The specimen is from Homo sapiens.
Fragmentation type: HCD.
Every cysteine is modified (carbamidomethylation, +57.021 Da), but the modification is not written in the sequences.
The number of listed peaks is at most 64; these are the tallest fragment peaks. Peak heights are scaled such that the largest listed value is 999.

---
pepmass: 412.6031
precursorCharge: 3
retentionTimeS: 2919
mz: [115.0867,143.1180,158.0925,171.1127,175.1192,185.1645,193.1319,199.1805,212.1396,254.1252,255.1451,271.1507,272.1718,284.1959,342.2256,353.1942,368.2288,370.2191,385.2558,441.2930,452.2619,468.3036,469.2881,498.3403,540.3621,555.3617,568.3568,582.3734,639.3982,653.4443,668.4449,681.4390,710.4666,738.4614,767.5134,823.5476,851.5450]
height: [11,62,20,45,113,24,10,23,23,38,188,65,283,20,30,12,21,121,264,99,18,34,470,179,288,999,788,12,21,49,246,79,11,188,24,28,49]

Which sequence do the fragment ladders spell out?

Charge 3+ and m/z 412.6031 put the neutral mass of the precursor at 1234.787 Da.

The y series goes from the C-terminus, and its starting value is water plus a proton (19.018):
y1 175.1192: +156.1014 = R
y2 272.1718: +97.0526 = P
y3 385.2558: +113.0840 = L/I
y4 498.3403: +113.0845 = L/I
y5 555.3617: +57.0214 = G
y6 668.4449: +113.0832 = L/I
y7 767.5134: +99.0685 = V
Last y -> MH+ (whole peptide): 468.28 = residues left unassigned

b series, N-terminal residue first, counted from a proton (1.007):
b2 271.1507: +270.1434 = possibly N + R
b3 370.2191: +99.0684 = V
b4 469.2881: +99.0690 = V
b5 568.3568: +99.0687 = V
b6 681.4390: +113.0822 = L/I
b7 738.4614: +57.0224 = G
b8 851.5450: +113.0836 = L/I
MH+ minus water minus the last b ion: 366.24 = residues left unassigned

Sequence with mass gaps: [270.1434]VVVLGLLPR. I and L are not distinguished.

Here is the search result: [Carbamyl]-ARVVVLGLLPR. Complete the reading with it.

The gap of 270.1434 is [Carbamyl]-AR, calculated 270.144.
Whole peptide: calculated 1234.787 Da, measured 1234.787.

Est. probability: 0.99
Fragment matches: 175.1192 y1 | 272.1718 y2 | 385.2558 y3 | 193.1319 y3++ | 498.3403 y4 | 555.3617 y5 | 668.4449 y6 | 767.5134 y7 | 271.1507 b2 | 370.2191 b3 | 469.2881 b4 | 568.3568 b5 | 681.4390 b6 | 738.4614 b7 | 851.5450 b8 | 158.0925 y1-NH3 | 255.1451 y2-NH3 | 368.2288 y3-NH3 | 254.1252 b2-NH3 | 353.1942 b3-NH3 | 452.2619 b4-NH3 | 342.2256 a3 | 441.2930 a4 | 540.3621 a5 | 653.4443 a6 | 710.4666 a7 | 823.5476 a8 | 143.1180 int LG-CO | 171.1127 int LG | 284.1959 int LGL